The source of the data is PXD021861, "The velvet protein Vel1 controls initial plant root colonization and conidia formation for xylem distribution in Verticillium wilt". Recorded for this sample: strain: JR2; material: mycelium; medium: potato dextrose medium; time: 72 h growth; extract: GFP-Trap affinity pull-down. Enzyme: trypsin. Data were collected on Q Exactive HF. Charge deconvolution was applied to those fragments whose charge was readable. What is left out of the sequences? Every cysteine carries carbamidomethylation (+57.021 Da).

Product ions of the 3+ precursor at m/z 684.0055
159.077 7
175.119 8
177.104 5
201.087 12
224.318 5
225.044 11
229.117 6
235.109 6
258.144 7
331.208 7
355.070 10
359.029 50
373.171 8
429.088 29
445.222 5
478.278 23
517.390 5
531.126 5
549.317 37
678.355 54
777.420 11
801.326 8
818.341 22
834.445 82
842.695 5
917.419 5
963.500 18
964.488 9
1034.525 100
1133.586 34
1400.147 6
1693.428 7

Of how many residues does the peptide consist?
It has 21 residues.

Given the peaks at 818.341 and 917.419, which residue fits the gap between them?
The difference is 99.078, which corresponds to valine (V), residue mass 99.068.

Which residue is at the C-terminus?
Arginine, R.

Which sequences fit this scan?
GTGLM[Oxidation]GGNNVVAEGVEAFGVR [0.99]

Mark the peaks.
1034.53 y10 | 834.45 y8 | 678.36 y6 | 549.32 y5 | 1133.59 y11 | 478.28 y4 | 818.34 b9 | 963.50 y9 | 201.09 internal AE | 777.42 y7 | 175.12 y1 | 801.33 b9-NH3 | 159.08 b2 | 331.21 y3 | 229.12 internal VE | 917.42 b10

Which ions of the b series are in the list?
b2, b9 and b10.

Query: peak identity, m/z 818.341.
m/z 818.341 is identified as b9, representing the first 9 residues (GTGLMGGNN), charge 1+.

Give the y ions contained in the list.
y1, y3, y4, y5, y6, y7, y8, y9, y10 and y11.